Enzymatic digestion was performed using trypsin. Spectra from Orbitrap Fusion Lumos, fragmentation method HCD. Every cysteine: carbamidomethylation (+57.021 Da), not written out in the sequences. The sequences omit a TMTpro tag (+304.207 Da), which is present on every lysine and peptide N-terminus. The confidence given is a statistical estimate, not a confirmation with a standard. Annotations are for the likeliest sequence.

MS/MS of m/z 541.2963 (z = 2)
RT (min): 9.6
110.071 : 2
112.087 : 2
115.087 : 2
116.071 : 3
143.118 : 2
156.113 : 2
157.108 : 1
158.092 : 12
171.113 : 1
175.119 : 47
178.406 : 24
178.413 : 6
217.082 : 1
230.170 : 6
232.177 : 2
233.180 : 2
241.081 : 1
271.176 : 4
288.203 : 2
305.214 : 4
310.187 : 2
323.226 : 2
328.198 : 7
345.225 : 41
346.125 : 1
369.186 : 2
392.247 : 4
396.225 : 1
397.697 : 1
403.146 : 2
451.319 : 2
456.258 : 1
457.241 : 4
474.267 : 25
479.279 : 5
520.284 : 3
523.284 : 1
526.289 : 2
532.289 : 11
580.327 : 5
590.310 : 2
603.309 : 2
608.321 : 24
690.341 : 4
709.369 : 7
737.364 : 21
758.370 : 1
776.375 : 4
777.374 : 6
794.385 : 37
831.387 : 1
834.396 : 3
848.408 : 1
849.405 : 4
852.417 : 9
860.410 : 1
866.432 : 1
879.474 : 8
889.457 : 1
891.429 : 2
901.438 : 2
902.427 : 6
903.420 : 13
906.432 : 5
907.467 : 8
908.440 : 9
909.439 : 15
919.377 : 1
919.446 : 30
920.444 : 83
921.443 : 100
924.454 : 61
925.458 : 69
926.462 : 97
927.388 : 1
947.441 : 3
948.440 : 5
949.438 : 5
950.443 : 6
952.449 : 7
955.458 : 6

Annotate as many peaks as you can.
- y1, 175.119
- y3, 345.225
- b5, 794.385
- y4, 474.267
- b3, 608.321
- b4, 737.364
- y1-17, 158.092
- prec-18^2+, 532.289
- a6, 879.474
- b6, 907.467
- y3-17, 328.198
- a4, 709.369
- a3, 580.327
- b2, 479.279
- y2-17, 271.176
- b5-18, 776.375
- tag ion, 305.214
- y6, 690.341
- b1, 392.247
- y4-17, 457.241
- y5, 603.309
- y2, 288.203
- int. SEEG, 403.146
- imm(R-17), 112.087
- b3-18, 590.310
- int. SEE, 346.125
- y4-18, 456.258
- b6-18, 889.457
- y1-18, 157.108

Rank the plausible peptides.
SSEEGLR [99%]

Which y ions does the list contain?
y1, y2, y3, y4, y5 and y6.

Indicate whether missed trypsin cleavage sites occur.
None.

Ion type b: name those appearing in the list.
b1, b2, b3, b4, b5 and b6.

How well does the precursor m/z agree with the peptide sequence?
Calculation gives m/z 541.2941, hence an error of +4.1 ppm.